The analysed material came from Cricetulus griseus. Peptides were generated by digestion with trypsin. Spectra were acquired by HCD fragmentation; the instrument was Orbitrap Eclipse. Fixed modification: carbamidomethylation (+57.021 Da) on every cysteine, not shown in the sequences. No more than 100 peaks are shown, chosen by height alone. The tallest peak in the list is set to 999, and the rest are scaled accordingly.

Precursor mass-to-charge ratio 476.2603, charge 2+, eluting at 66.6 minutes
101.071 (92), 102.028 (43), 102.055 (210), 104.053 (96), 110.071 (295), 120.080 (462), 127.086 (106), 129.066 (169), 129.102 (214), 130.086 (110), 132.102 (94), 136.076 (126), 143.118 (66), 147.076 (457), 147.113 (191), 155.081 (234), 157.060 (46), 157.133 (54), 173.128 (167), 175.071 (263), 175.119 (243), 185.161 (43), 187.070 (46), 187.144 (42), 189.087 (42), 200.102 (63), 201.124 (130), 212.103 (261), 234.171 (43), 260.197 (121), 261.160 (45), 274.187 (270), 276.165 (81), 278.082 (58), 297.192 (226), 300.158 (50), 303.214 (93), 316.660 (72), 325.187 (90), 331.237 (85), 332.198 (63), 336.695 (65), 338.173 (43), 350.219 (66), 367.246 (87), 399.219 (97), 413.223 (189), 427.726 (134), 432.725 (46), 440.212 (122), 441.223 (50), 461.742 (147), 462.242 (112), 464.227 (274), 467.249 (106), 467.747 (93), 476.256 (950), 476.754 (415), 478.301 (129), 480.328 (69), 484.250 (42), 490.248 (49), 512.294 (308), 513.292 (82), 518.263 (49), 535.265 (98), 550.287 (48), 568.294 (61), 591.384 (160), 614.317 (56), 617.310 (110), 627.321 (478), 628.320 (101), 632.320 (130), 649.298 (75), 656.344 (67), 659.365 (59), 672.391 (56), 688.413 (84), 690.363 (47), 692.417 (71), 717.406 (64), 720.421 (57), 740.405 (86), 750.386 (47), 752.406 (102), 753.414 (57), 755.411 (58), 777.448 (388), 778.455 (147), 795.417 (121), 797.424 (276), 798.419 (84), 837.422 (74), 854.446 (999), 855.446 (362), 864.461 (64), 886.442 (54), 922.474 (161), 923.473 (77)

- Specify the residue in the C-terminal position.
  Lysine (K).

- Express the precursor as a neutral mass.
  With 1.00728 as the proton mass, (m/z − 1.00728) × 2 = 950.506 Da.

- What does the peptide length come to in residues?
  Residues: 9.

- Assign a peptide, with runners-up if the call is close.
  * SSGELFAIK (99%)

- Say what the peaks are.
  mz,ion
102.055,immonium E
120.080,immonium F
129.102,y_1-H2O
130.086,y_1-NH3
147.076,a_2
147.113,y_1
157.060,b_2-H2O
175.071,b_2
260.197,y_2
331.237,y_3
332.198,internal LFA
467.249,parent-H2O(2+)
467.747,parent-H2O(2+) isotope
478.301,y_4
591.384,y_5
720.421,y_6
777.448,y_7
778.455,y_7 isotope

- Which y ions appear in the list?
  y1, y2, y3, y4, y5, y6 and y7.

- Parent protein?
  Serine/threonine-protein kinase N1 (I79_008389, G3HD16), residues 1329 to 1337 (other genes whose proteins hold it: 2).

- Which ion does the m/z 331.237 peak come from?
  At m/z 331.237 the ion is y_3, which denotes the last 3 residues (AIK), charge 1+.

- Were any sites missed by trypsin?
  No, none.